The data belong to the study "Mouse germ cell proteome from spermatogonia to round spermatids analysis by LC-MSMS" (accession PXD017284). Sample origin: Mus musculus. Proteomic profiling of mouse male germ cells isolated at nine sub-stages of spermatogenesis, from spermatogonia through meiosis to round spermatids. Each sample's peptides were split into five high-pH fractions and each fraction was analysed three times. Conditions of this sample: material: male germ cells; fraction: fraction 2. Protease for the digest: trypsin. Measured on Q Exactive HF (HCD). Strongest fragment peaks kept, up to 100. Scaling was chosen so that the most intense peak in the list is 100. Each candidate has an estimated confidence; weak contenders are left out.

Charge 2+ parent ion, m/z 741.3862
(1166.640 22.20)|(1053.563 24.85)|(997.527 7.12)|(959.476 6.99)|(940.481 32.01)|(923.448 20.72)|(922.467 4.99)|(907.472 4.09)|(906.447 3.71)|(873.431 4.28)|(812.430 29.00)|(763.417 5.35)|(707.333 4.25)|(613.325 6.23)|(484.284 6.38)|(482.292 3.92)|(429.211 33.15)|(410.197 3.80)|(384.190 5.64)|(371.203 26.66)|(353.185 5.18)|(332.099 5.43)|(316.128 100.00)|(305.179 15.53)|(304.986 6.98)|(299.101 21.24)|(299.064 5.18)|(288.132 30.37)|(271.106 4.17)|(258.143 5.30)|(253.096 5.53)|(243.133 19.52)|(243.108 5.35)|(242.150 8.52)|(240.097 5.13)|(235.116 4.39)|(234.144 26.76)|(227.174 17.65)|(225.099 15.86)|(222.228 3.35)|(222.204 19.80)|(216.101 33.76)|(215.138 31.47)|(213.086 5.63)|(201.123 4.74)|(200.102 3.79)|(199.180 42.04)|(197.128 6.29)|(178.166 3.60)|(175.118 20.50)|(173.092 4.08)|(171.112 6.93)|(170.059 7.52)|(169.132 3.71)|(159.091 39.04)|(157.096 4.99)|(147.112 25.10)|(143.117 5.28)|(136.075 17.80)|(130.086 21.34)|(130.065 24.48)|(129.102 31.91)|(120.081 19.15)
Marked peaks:
- y1 +K, 147.112
- y2 +S, 234.144
- y3 +H, 371.203
- y4 +L, 484.284
- y5 +E, 613.325
- y7 +AQ, 812.430
- y8 +Q, 940.481
- y9 +I, 1053.563
- y10 +L, 1166.640
- b2 +WE, 316.128
- b3 +L, 429.211
- y1-H2O, 129.102
- y1-NH3, 130.086
- y8-H2O, 922.467
- y8-NH3, 923.448
- a2, 288.132
- internal-LI-CO, 199.180
- internal-QA, 200.102
- internal-EL-CO, 215.138
- internal-HS, 225.099
- internal-LI, 227.174
- internal-IQ, 242.150
- internal-EL, 243.133
- W immonium, 159.091
Rank 1: WELIQAQELHSK
Certainty: 99%
Chemical formula: C67H104N18O20
Mass error: -6.5 ppm
Share of listed intensity explained: 65%
Neutral mass: 1480.758 Da
Stretches of unproven order: W1-E2, A6-Q7